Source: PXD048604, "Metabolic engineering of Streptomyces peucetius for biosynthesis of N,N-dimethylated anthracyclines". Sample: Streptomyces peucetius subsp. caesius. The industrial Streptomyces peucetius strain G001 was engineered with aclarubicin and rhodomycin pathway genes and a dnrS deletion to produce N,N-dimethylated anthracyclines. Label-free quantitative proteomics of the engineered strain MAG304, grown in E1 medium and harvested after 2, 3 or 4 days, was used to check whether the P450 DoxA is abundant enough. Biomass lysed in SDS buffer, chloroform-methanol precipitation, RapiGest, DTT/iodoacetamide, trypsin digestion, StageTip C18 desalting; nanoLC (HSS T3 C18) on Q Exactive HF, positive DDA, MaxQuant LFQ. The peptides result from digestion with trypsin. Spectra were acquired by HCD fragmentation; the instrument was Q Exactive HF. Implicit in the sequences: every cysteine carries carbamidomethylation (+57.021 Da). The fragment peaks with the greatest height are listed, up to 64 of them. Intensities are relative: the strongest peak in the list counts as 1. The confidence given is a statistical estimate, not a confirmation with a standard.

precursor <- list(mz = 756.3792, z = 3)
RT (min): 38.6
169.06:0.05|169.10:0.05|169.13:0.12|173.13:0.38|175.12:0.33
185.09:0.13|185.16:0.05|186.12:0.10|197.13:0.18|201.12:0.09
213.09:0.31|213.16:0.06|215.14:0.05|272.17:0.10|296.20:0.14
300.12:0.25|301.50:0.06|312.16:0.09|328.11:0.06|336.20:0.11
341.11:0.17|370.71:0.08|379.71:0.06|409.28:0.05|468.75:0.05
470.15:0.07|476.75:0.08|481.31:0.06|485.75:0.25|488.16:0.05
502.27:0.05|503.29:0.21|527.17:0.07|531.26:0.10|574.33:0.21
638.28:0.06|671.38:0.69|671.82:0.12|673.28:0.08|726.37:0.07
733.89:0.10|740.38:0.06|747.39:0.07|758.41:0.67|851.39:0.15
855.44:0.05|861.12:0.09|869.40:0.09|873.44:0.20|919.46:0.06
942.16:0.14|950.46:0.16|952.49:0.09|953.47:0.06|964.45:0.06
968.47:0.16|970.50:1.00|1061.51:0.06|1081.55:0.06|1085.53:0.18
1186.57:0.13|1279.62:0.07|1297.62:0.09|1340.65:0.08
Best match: EGGDEGKPVVLTDPDSPAGSALR, very strong
Formula: C95H155N27O37 | Theoretical neutral mass: 2266.1077 Da | Mass error: +3.5 ppm | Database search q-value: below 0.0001 | Protein match: Iron-sulfur cluster carrier protein (OGH68_24060, A0ABY6IE63) | Location: 329-351 | Species: Streptomyces peucetius | Observed mass: 2266.116 Da | Stretches of unproven order: E1-E5, G6-K7, P8-V9, G19-L22
Interpreted peaks: 169.06 [b2-H2O]; 169.10 [internal PA]; 169.13 [internal PV-CO]; 175.12 [y1]; 185.09 [internal SP]; 185.16 [internal VL-CO]; 186.12 [internal GK]; 197.13 [internal PV]; 213.09 [internal DP]; 213.16 [internal VL]; 215.14 [internal LT]; 296.20 [internal PVV]; 300.12 [internal PDS]; 328.11 [internal DPD]; 336.20 [y7++]; 341.11 [b4-H2O]; 370.71 [y8-H2O++]; 379.71 [y8++]; 409.28 [internal PVVL]; 470.15 [b5-H2O]; 476.75 [y10-H2O++]; 485.75 [y10++]; 488.16 [b5]; 503.29 [y5]; 527.17 [b6-H2O]; 574.33 [y6]; 671.38 [y7]; 673.28 [b7]; 758.41 [y8]; 851.39 [b9-H2O]; 855.44 [y9-H2O]; 869.40 [b9]; 873.44 [y9]; 950.46 [b10-H2O]; 952.49 [y10-H2O]; 953.47 [y10-NH3]; 968.47 [b10]; 970.50 [y10]; 1081.55 [b11]; 1085.53 [y11]; 1186.57 [y12]; 1279.62 [b13-H2O]; 1297.62 [b13]